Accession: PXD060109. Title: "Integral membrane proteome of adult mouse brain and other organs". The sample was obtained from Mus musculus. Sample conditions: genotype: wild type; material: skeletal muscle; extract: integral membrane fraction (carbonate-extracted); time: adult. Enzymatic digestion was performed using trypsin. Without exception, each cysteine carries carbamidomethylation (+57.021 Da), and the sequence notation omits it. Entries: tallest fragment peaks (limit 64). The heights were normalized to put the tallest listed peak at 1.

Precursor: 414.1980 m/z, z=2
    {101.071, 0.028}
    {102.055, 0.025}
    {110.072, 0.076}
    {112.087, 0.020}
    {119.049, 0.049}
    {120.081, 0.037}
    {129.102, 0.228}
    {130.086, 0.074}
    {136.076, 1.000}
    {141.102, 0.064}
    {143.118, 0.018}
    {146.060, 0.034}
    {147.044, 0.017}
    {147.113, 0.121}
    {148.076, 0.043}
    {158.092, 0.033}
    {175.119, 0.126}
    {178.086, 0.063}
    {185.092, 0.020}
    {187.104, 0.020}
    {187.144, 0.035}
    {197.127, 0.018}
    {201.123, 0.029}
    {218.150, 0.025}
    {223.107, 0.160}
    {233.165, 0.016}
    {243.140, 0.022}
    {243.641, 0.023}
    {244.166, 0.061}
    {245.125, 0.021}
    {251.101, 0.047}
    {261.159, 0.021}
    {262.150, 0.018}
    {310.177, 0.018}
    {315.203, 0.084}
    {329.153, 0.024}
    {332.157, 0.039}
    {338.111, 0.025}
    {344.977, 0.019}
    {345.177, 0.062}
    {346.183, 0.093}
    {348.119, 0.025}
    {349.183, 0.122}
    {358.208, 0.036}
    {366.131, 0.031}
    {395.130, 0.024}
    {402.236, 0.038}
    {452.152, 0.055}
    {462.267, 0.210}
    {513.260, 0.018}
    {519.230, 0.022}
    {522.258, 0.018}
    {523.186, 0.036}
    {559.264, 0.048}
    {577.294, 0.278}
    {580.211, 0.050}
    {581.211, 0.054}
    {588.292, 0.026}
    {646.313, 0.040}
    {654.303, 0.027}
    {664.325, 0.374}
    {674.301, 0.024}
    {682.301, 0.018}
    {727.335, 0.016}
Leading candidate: YSDISSR
Assignment confidence: 99%
Precursor error: -0.8 ppm
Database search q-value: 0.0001
Organism: Mus musculus
Precursor neutral mass: 826.381 Da
Identified fragments:
    {101.071, 0.028} ?
    {102.055, 0.025} ?
    {110.072, 0.076} ?
    {112.087, 0.020} imm R-NH3
    {119.049, 0.049} ?
    {120.081, 0.037} ?
    {129.102, 0.228} ?
    {130.086, 0.074} ?
    {136.076, 1.000} imm Y
    {141.102, 0.064} ?
    {143.118, 0.018} ?
    {146.060, 0.034} ?
    {147.044, 0.017} ?
    {147.113, 0.121} ?
    {148.076, 0.043} ?
    {158.092, 0.033} y1-NH3
    {175.119, 0.126} y1
    {178.086, 0.063} ?
    {185.092, 0.020} ?
    {187.104, 0.020} ?
    {187.144, 0.035} ?
    {197.127, 0.018} ?
    {201.123, 0.029} IS internal
    {218.150, 0.025} ?
    {223.107, 0.160} a2
    {233.165, 0.016} ?
    {243.140, 0.022} ?
    {243.641, 0.023} ?
    {244.166, 0.061} ?
    {245.125, 0.021} y2-NH3
    {251.101, 0.047} b2
    {261.159, 0.021} ?
    {262.150, 0.018} y2
    {310.177, 0.018} ?
    {315.203, 0.084} ?
    {329.153, 0.024} ?
    {332.157, 0.039} y3-NH3
    {338.111, 0.025} ?
    {344.977, 0.019} ?
    {345.177, 0.062} ?
    {346.183, 0.093} ?
    {348.119, 0.025} b3-H2O
    {349.183, 0.122} y3
    {358.208, 0.036} ?
    {366.131, 0.031} b3
    {395.130, 0.024} ?
    {402.236, 0.038} ?
    {452.152, 0.055} ?
    {462.267, 0.210} y4
    {513.260, 0.018} ?
    {519.230, 0.022} ?
    {522.258, 0.018} ?
    {523.186, 0.036} ?
    {559.264, 0.048} ?
    {577.294, 0.278} y5
    {580.211, 0.050} ?
    {581.211, 0.054} ?
    {588.292, 0.026} ?
    {646.313, 0.040} y6-H2O
    {654.303, 0.027} ?
    {664.325, 0.374} y6
    {674.301, 0.024} ?
    {682.301, 0.018} ?
    {727.335, 0.016} ?